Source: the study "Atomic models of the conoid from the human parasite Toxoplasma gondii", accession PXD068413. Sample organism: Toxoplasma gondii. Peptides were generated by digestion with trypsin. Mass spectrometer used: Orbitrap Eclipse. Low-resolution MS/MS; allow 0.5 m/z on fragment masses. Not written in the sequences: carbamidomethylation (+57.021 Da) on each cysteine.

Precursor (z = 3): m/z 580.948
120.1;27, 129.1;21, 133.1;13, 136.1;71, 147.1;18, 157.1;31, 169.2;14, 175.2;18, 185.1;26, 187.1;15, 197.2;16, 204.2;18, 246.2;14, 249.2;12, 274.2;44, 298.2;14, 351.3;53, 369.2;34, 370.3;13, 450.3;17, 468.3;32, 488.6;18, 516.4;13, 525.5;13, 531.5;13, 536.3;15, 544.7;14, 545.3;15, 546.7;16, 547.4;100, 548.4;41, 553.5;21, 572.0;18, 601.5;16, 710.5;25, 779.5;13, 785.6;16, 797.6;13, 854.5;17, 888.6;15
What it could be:
* SPLAVGCSDGSYPVFGK, probability 0.99
Chemical formula: C77H117N19O25S
Calculated monoisotopic mass: 1739.8189 Da
Cleavages seen: 13 of 16
Source protein: Uncharacterized protein (TGME49_234270, S8GEH3)
Residues: 735-751
Species: Toxoplasma gondii
Neutral mass: 1739.822 Da
Stretches of unproven order: S1-P2, C7-D9
Annotation:
120.1;27 imm. F, 129.1;21 y1-H2O, 133.1;13 none, 136.1;71 imm. Y, 147.1;18 y1, 157.1;31 a2, 169.2;14 none, 175.2;18 none, 185.1;26 b2, 187.1;15 none, 197.2;16 none, 204.2;18 y2, 246.2;14 none, 249.2;12 none, 274.2;44 y5^2, 298.2;14 b3, 351.3;53 y3, 369.2;34 b4, 370.3;13 none, 450.3;17 y4, 468.3;32 b5, 488.6;18 none, 516.4;13 b11^2, 525.5;13 b6, 531.5;13 none, 536.3;15 none, 544.7;14 none, 545.3;15 none, 546.7;16 none, 547.4;100 y5, 548.4;41 y5+i, 553.5;21 none, 572.0;18 none, 601.5;16 none, 710.5;25 y6, 779.5;13 none, 785.6;16 none, 797.6;13 y7, 854.5;17 y8, 888.6;15 none